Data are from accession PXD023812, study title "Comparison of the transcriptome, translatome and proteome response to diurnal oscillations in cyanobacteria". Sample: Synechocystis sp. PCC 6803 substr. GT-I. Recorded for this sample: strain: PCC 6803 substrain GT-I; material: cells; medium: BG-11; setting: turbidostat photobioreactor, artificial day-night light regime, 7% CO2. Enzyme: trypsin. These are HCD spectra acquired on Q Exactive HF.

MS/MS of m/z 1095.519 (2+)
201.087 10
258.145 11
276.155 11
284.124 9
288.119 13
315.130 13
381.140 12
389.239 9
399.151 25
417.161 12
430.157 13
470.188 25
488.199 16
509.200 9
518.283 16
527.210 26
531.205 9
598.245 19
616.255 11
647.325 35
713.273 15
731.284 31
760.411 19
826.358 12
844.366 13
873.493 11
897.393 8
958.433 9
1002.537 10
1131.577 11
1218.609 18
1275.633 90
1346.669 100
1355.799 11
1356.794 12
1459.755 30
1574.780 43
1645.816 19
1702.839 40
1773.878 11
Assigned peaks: [(201.09, "b2"), (258.15, "y2-H2O"), (276.16, "y2"), (284.12, "b3-H2O"), (288.12, "int ATD"), (315.13, "int DAGA"), (389.24, "y3"), (399.15, "b4-H2O"), (417.16, "b4"), (470.19, "b5-H2O"), (488.20, "b5"), (518.28, "y4"), (527.21, "b6-H2O"), (598.25, "b7-H2O"), (616.26, "b7"), (647.33, "y5"), (713.27, "b8-H2O"), (731.28, "b8"), (760.41, "y6"), (826.36, "b9-H2O"), (844.37, "b9"), (873.49, "y7"), (897.39, "b10-H2O"), (1002.54, "y8"), (1131.58, "y9"), (1218.61, "y10"), (1275.63, "y11"), (1346.67, "y12"), (1459.76, "y13"), (1574.78, "y14"), (1645.82, "y15"), (1702.84, "y16"), (1773.88, "y17")]
Likeliest peptide: EATDAGADIAGSEELIEEIQ(deam)K, 99%
Monoisotopic mass: 2189.0223 Da; Backbone bonds with an ion: 17 of 20; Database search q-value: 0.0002; Neutral mass: 2189.023 Da; Stretches of unproven order: E1-A2, T3-D4, Q20-K21